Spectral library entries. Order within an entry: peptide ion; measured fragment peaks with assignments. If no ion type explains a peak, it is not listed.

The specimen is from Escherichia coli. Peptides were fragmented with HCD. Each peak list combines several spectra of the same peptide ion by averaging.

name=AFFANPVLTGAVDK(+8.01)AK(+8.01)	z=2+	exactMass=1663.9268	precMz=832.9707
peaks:
120.080:1.000 [imm F]
137.116:0.300 [y1-H2O]
191.117:0.317 [a2]
212.102:0.047 [int(TGA-H2O)]
219.112:0.385 [b2]
226.163:0.060 [y2]
230.112:0.066 [int(TGA)]
310.211:0.057 [int(PVL)]
311.170:0.057 [int(NPV)]
333.154:0.067 [int(FAN)]
343.196:0.043 [int(LTGA)]
362.271:0.081 [y3]
366.179:0.161 [b3]
477.298:0.065 [y4]
539.317:0.057 [int(PVLTGA)]
576.365:0.048 [y5]
704.424:0.088 [y7]
805.471:0.104 [y8]
918.555:0.081 [y9]
1114.675:0.111 [y11]
ID confidence: secure, 99%

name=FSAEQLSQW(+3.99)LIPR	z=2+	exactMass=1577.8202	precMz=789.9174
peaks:
101.071:0.125 [imm Q]
120.081:0.445 [imm F]
175.120:0.372 [y1]
201.087:0.117 [int(AE)]
207.112:0.116 [a2]
240.098:0.118 [int(EQ-H2O)]
258.109:0.142 [int(EQ)]
272.172:1.000 [y2]
288.133:0.138 [b3-H2O]
329.145:0.142 [int(AEQ)]
385.258:0.309 [y3]
498.338:0.099 [y4]
688.412:0.095 [y5]
816.473:0.138 [y6]
903.506:0.594 [y7]
1016.587:0.353 [y8]
1144.639:0.206 [y9]
ID confidence: secure, 99%

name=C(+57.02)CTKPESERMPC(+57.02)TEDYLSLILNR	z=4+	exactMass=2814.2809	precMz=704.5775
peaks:
136.076:1.000 [imm Y]
175.119:0.497 [y1]
289.162:0.432 [y2]
359.138:0.258 [int(PC(+57.02)T)]
402.246:0.440 [y3]
515.330:0.425 [y4]
603.208:0.240 [int(PC(+57.02)TED)]
628.419:0.206 [y5]
715.447:0.425 [y6]
797.401:0.523 [y13++]
828.533:0.306 [y7]
1106.621:0.605 [y9]
1235.654:0.262 [y10]
ID confidence: secure, 99%

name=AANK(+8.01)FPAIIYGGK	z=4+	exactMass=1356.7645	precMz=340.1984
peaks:
115.087:0.137 [a2]
120.081:0.669 [imm F]
129.102:1.000 [y1-H2O]
130.086:0.121 [y1-NH3]
136.075:0.333 [imm Y]
143.081:0.182 [b2]
147.112:0.089 [y1]
204.134:0.130 [y2]
243.145:0.176 [y3-H2O]
257.124:0.099 [b3]
261.155:0.167 [y3]
282.180:0.309 [int(PAI)]
395.265:0.084 [int(PAII)]
424.218:0.429 [y4]
537.302:0.137 [y5]
558.327:0.087 [int(PAIIY)]
818.476:0.574 [y8]
965.542:0.115 [y9]
966.544:0.119 [y9 M+1]
ID confidence: secure, 99%